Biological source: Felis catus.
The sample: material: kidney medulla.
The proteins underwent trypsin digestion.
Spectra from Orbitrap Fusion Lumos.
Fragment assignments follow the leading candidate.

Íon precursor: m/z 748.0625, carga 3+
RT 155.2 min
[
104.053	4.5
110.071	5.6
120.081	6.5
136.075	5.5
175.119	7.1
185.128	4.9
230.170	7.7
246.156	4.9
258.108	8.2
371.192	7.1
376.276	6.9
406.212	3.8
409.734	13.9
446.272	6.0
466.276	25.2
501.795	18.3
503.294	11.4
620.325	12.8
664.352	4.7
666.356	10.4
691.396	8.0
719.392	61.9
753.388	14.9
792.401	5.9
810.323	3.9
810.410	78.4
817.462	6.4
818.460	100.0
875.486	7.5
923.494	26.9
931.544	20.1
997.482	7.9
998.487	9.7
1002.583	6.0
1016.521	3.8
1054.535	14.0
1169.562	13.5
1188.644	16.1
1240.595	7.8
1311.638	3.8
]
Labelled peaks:
ion	m/z
immonium M	104.053
immonium F	120.081
immonium Y	136.075
y1	175.119
int(IA)	185.128
intact tag	230.170
y2	246.156
int(AAD)	258.108
int(IAAD)	371.192
y4	446.272
y5	503.294
b4	620.325
y6	666.356
a5	691.396
b5	719.392
y7	753.388
y8-18	792.401
y8	810.410
b6	818.460
y9	923.494
b7	931.544
b8	1002.583
y10	1054.535
y11	1169.562
b10	1188.644
y12	1240.595
y13	1311.638
Interpretation: (tmt)-FEGGVVIAADMLGSYGSLAR
Confidence: 99%
Precursor mass error: -0.4 ppm; Cleavages seen: 15 of 19; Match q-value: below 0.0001; Protein match: Proteasome subunit beta (PSMB4, A0ABI7Z798); Location: 61-80; Taxon: Felis catus; Precursor neutral mass: 2241.166 Da